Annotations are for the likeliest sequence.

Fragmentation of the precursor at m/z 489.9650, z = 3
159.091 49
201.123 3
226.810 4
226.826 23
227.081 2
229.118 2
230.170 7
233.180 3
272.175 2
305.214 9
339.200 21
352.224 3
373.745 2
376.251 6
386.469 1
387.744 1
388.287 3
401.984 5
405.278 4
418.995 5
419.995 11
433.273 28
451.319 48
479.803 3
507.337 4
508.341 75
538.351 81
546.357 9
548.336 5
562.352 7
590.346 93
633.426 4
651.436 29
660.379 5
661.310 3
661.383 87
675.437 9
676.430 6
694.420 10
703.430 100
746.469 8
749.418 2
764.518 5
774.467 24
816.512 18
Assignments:
661.383 → b(3)
508.341 → y(2)
159.091 → imm(W)
451.319 → y(1)
433.273 → b(1)
774.467 → b(4)
339.200 → y(3)-NH3++
694.420 → y(3)
546.357 → b(2)
305.214 → cleaved tag
746.469 → a(4)
405.278 → a(1)
201.123 → int(LD-CO)
229.118 → int(LD)
Rank 1: [TMTpro]-QLDLWGK[TMTpro]
P(correct): 99%
Modifications: a TMTpro tag on the N-terminus and a TMTpro tag on K7
Chemical formula: C56[13C]14H112N12[15N]4O17
Monoisotopic mass: 1466.8742 Da
Precursor error: -0.7 ppm
Cleavages seen: 6 of 6
Measured neutral mass: 1466.873 Da
Order not shown by the fragments: none
Apparently also in the isolation window: [TMTpro]-ADVLILSK[TMTpro], 3+, precursor 489.65. Ions: y(2) 538.351, b(3) 590.346, y(3) 651.436, b(4) 703.430, y(4) 764.518, b(5) 816.512

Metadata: Proteins were proteolysed with trypsin. Which instrument? Orbitrap Fusion Lumos.